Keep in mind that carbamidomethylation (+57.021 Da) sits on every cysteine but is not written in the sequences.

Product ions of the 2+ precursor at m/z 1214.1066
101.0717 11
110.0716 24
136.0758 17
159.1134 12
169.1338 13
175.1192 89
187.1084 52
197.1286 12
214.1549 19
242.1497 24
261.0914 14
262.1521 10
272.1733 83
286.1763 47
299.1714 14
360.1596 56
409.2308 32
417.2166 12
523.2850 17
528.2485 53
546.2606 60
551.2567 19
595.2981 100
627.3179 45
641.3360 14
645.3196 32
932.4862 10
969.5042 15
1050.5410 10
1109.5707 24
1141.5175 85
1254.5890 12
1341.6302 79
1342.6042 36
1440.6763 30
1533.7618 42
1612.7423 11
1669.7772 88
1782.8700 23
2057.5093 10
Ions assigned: 175.1192: y1+ +R; 272.1733: y2+ +P; 409.2308: y3+ +H; 595.2981: y5+ +GE; 1141.5175: y10+; 1254.5890: y11+ +I; 1341.6302: y12+ +S; 1440.6763: y13+ +V; 1669.7772: y16+ +GTA; 1782.8700: y17+ +L; 187.1084: b2+ +SV; 286.1763: b3+ +V; 417.2166: b4+ +M; 546.2606: b5+ +E; 645.3196: b6+ +V; 932.4862: y18-H2O++; 528.2485: b5-H2O+; 627.3179: b6-H2O+; 969.5042: b10-H2O+; 159.1134: a2+; 261.0914: internal ME; 360.1596: internal VME; 110.0716: H immonium
First choice: SVVMEVLGTAVSIGCTIDGEHPR
Assignment confidence: 0.99
Elemental formula: C102H171N29O35S2 | Matched intensity: 78% | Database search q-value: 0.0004 | Order not fixed by the main ion series: S1-V2, G8-A10, G14-D18, G19-E20

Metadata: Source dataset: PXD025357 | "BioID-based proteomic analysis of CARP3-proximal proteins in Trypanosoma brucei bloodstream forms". Sample species: Trypanosoma brucei. Sample details: material: cells; time: bloodstream form. Protein digestion was performed with trypsin. MS used: Q Exactive. Fragment peaks have been charge-reduced to 1+ wherever their charge could be determined.